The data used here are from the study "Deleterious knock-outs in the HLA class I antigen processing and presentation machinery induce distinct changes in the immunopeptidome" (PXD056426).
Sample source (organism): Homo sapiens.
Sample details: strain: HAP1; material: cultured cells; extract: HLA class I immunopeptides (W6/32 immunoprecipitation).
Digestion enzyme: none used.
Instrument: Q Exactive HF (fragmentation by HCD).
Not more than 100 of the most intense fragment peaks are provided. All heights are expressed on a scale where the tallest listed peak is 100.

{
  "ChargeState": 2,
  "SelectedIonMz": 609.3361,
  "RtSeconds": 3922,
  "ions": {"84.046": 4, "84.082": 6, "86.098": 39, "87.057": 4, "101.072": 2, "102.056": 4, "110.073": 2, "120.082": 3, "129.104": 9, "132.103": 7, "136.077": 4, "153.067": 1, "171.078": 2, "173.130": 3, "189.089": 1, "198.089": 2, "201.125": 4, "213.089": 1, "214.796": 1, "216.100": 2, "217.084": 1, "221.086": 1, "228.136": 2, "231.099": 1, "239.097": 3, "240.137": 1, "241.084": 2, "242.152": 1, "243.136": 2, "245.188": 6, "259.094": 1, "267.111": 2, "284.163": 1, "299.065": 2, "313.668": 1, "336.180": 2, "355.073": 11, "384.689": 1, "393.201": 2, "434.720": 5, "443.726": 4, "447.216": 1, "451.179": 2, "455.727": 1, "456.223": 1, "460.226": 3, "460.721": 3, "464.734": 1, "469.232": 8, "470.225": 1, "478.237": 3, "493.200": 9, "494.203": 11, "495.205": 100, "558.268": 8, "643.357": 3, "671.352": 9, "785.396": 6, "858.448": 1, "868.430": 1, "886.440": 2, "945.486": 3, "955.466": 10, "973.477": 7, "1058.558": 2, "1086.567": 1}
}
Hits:
  RETGNINTSLL (99%)
Monoisotopic mass: 1216.6412 Da | Mass error: +13.5 ppm | Matched intensity: 38% | Cleavages seen: 6 of 10 | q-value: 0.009 | From protein: Kinesin-like protein KIF20B (KIF20B, Q96Q89) | Organism: Homo sapiens | Measured neutral mass: 1216.658 Da
Interpreted peaks: 132.103 y1; 245.188 y2; 558.268 b5; 671.352 b6; 336.180 b6(2+); 785.396 b7; 393.201 b7(2+); 886.440 b8; 443.726 b8(2+); 973.477 b9; 1086.567 b10; 384.689 b7-NH3(2+); 868.430 b8-H2O; 434.720 b8-H2O(2+); 955.466 b9-H2O; 478.237 b9-H2O(2+); 643.357 a6; 858.448 a8; 945.486 a9; 1058.558 a10; 84.046 Imm-E-H2O; 86.098 Imm-L/I; 87.057 Imm-N; 102.056 Imm-E